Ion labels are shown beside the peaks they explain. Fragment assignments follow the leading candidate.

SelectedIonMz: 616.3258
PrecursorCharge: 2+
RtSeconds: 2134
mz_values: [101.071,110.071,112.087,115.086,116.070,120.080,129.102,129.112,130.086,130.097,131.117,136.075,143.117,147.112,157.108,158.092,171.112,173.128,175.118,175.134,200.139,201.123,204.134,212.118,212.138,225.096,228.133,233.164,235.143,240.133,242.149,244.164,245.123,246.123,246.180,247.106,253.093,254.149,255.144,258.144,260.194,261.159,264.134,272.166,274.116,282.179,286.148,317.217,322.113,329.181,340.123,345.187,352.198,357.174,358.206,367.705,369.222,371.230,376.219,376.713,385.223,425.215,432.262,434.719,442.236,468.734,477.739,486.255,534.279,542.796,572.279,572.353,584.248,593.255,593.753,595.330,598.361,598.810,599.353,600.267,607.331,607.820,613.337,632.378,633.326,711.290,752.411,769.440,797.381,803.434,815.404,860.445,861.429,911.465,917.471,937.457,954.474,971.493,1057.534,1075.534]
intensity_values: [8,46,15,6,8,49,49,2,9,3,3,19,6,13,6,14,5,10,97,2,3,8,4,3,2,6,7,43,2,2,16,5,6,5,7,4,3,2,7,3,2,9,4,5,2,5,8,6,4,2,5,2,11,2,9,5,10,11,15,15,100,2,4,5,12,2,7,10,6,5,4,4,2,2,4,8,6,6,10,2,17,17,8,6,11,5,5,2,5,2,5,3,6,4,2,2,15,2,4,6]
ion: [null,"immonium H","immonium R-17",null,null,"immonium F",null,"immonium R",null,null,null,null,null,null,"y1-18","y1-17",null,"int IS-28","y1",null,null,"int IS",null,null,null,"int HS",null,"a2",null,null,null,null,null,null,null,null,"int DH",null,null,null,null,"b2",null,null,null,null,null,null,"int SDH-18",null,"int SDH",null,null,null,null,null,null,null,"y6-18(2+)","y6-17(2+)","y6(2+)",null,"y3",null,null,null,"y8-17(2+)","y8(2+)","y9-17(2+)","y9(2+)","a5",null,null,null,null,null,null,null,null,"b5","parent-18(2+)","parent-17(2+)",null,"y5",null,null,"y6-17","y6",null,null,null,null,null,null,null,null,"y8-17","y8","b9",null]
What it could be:
1) FISDHSITRR | 0.85
PTMs: none; Formula: C53H86N18O16; Monoisotopic mass: 1230.6469 Da; Mass error: -8.0 ppm; Share of listed intensity explained: 57%; Taxon: Homo sapiens; Residues whose order the peaks leave open: S3-D4, S6-I7, T8-R9

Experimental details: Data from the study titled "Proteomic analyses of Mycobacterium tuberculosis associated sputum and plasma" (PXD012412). Organisms in this study: Mycobacterium tuberculosis and Homo sapiens. Proteins digested by filter-aided sample preparation (FASP) with trypsin; shotgun LC-MS/MS on an Ultimate 3000 nano-LC coupled to a Q Exactive mass spectrometer, data-dependent acquisition. Conditions of this sample: extract: FASP tryptic digest. The protease here was trypsin. MS2 spectra: HCD, acquired on Q Exactive.